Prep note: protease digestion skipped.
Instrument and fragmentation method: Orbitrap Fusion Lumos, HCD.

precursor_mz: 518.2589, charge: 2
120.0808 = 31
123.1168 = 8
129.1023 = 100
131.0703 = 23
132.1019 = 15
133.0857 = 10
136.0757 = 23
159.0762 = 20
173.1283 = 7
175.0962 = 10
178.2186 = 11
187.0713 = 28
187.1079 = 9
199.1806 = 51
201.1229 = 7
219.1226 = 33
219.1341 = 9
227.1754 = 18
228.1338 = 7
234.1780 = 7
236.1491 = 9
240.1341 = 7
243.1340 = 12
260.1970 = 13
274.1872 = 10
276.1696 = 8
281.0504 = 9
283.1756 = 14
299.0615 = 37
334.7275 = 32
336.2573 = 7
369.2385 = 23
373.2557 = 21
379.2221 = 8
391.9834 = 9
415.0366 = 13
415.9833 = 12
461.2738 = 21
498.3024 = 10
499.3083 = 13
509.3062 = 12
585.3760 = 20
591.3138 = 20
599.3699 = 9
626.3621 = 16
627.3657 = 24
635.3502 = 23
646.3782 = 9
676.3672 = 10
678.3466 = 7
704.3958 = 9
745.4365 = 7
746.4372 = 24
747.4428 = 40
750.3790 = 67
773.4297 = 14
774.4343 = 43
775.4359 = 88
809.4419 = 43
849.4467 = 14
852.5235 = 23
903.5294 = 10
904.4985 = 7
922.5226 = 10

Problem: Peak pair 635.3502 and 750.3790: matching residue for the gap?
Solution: The observed gap, 115.0288, agrees with the residue mass of aspartate (D), 115.0269.

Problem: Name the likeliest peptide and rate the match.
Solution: DAVDFDVRV (confident)

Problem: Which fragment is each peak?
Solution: 120.0808 (Imm-F); 159.0762 (a2); 187.0713 (b2); 274.1872 (y2); 373.2557 (y3); 635.3502 (y5); 750.3790 (y6); 849.4467 (y7)

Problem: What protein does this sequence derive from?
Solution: Brefeldin A-inhibited guanine nucleotide-exchange protein 1 (ARFGEF1, Q9Y6D6), residues 1655 to 1663.

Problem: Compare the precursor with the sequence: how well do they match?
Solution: By calculation the m/z is 518.2589, which means an error of 0.0 ppm.

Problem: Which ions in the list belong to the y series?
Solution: y2, y3, y5, y6 and y7.

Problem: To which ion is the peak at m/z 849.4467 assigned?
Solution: m/z 849.4467, ion y7, the last 7 residues (VDFDVRV), charge 1+.